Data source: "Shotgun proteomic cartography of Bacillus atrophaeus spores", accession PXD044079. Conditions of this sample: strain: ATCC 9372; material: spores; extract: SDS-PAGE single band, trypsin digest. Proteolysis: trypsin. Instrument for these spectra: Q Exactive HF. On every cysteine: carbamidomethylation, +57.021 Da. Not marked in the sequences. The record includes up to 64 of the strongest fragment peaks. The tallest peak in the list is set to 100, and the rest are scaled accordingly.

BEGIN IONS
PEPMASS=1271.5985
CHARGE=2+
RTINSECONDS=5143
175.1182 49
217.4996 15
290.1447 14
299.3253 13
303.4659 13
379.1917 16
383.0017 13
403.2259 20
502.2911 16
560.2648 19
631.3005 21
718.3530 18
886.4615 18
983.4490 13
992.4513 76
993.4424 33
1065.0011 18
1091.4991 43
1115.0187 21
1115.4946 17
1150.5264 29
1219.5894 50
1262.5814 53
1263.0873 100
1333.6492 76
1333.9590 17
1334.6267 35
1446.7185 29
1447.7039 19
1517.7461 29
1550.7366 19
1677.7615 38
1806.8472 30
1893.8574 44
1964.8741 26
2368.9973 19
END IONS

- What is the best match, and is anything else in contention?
  ELATYASECAINKVNCSEVLDR
Posterior probability: 99%

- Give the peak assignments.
  y1 = 175.1182, y2 = 290.1447, y3 = 403.2259, y4 = 502.2911, b5-H2O = 560.2648, b6-H2O = 631.3005, b7-H2O = 718.3530, y8 = 992.4513, y9 = 1091.4991, y19++ = 1115.0187, y20++ = 1150.5264, y10 = 1219.5894, precursor-H2O++ = 1262.5814, precursor-NH3++ = 1263.0873, y11 = 1333.6492, y12 = 1446.7185, y13 = 1517.7461, b14 = 1550.7366, y14 = 1677.7615, y15 = 1806.8472, y16 = 1893.8574, y17 = 1964.8741

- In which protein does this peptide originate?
  Acyl-CoA dehydrogenase (BATR1942_02810, A0ABM5LUK9), residues 342 to 363.

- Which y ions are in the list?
  y1, y2, y3, y4, y8, y9, y10, y11, y12, y13, y14, y15, y16, y17, y19 and y20.